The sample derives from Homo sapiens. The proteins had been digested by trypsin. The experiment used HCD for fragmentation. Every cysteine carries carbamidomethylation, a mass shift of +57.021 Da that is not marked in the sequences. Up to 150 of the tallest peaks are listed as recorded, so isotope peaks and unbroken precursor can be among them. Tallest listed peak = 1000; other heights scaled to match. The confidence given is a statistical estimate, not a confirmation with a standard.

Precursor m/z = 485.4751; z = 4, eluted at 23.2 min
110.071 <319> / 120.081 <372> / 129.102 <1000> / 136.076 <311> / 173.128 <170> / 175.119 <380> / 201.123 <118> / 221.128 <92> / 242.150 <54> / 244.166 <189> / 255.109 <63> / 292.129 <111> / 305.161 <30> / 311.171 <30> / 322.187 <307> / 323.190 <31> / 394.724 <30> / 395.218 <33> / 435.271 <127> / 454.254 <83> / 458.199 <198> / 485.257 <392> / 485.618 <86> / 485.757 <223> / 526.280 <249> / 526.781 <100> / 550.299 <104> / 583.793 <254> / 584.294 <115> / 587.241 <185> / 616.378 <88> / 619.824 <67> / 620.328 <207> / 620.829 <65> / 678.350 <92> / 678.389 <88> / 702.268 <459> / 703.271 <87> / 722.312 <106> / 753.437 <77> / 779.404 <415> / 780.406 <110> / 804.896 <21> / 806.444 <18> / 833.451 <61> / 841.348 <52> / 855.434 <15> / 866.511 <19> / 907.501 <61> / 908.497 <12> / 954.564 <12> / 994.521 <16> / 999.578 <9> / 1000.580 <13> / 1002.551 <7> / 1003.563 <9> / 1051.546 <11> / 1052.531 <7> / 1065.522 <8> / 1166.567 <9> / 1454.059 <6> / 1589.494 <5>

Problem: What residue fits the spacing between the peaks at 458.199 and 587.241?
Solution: gap=129.042; residue=glutamate (E); residue mass=129.043

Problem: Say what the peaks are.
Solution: F immonium = 120.081, y1 = 175.119, b2-NH3 = 255.109, y2-NH3 = 305.161, y2 = 322.187, y2 iso1 = 323.190, y3 = 435.271, y7²⁺ = 454.254, b4 = 458.199, y9²⁺ = 526.280, y9²⁺ iso1 = 526.781, y4 = 550.299, y10²⁺ = 583.793, y10²⁺ iso1 = 584.294, b5 = 587.241, y5 = 678.350, b6 = 702.268, b6 iso1 = 703.271, y6 = 779.404, y6 iso1 = 780.406, y7 = 907.501, y7 iso1 = 908.497, y9 = 1051.546

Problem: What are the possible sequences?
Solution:
1. DRGEEDADGSKTQDLFR (confidence 0.99)

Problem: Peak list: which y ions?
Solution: y1, y2, y3, y4, y5, y6, y7, y9 and y10.

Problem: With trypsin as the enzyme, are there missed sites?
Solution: It contains 2, located after R2 and K11.